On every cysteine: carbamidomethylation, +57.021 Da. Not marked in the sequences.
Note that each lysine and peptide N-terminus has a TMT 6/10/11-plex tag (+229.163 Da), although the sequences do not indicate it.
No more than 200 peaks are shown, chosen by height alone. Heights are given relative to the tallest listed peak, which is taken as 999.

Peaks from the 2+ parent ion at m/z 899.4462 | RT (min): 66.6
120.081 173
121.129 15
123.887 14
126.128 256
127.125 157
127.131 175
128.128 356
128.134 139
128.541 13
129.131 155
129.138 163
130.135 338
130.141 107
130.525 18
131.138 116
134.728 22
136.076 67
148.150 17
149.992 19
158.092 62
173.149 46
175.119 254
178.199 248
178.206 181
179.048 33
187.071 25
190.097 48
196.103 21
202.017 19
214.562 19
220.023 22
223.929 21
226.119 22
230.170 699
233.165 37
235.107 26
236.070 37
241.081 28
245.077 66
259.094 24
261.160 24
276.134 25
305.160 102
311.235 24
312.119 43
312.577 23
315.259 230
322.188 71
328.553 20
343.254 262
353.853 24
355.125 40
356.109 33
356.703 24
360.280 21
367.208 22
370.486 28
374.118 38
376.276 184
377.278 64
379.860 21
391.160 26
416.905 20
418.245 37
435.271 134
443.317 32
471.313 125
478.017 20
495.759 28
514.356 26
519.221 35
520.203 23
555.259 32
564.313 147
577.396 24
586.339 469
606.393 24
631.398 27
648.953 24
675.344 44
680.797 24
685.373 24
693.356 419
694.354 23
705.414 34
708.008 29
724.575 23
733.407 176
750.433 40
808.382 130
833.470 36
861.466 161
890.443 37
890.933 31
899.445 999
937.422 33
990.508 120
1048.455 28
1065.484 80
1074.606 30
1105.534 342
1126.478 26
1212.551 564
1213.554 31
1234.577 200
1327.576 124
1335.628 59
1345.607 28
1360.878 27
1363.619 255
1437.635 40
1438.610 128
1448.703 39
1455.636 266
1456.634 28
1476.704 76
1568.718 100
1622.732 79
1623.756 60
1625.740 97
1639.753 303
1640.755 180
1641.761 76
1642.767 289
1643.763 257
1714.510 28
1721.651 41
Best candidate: IQDFQEDEELFR, near certain
Molecular formula: C77[13C]4H121N18[15N]O27 | Calculated mass: 1796.8784 Da | Backbone bonds with an ion: 11 of 11 | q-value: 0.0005 | Precursor neutral mass: 1796.878 Da
Ions assigned: 175.119 -> y1, 322.188 -> y2, 435.271 -> y3, 564.313 -> y4, 693.356 -> y5, 808.382 -> y6, 937.422 -> y7, 1065.484 -> y8, 1212.551 -> y9, 1327.576 -> y10, 1455.636 -> y11, 343.254 -> b1, 471.313 -> b2, 586.339 -> b3, 733.407 -> b4, 861.466 -> b5, 990.508 -> b6, 1105.534 -> b7, 1234.577 -> b8, 1363.619 -> b9, 1476.704 -> b10, 158.092 -> y1-NH3, 305.160 -> y2-NH3, 418.245 -> y3-NH3, 675.344 -> y5-H2O, 1048.455 -> y8-NH3, 1437.635 -> y11-H2O, 1438.610 -> y11-NH3, 1345.607 -> b9-H2O, 315.259 -> a1, 443.317 -> a2, 705.414 -> a4, 833.470 -> a5, 1335.628 -> a9, 1448.703 -> a10, 890.443 -> p-H2O²⁺, 890.933 -> p-NH3²⁺, 899.445 -> p²⁺, 233.165 -> internal LF-CO, 241.081 -> internal EE-H2O, 245.077 -> internal ED, 259.094 -> internal EE, 261.160 -> internal LF, 276.134 -> internal FQ, 356.109 -> internal EDE-H2O, 374.118 -> internal EDE, 391.160 -> internal QDF, 519.221 -> internal QDFQ, 520.203 -> internal DFQE, 120.081 -> imm F, 230.170 -> whole tag, 126.128 -> reporter, 127.125 -> reporter, 127.131 -> reporter, 128.128 -> reporter, 128.134 -> reporter, 129.131 -> reporter, 129.138 -> reporter, 130.135 -> reporter, 130.141 -> reporter, 131.138 -> reporter, 694.354 -> y5 isotope, 1213.554 -> y9 isotope, 1456.634 -> y11 isotope

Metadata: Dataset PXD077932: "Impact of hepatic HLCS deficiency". Taxon: Mus musculus. Conditions of this sample: run type: fraction series; material: liver; genotype: Hlcs floxed; time: 24 h fasted; tmt mix: eGFP-injected control and iCre-injected Hlcs liver knockout; fraction: 22. Peptides were generated by digestion with trypsin. The peptide ions were fragmented by HCD; the mass spectrometer was Orbitrap Fusion Lumos.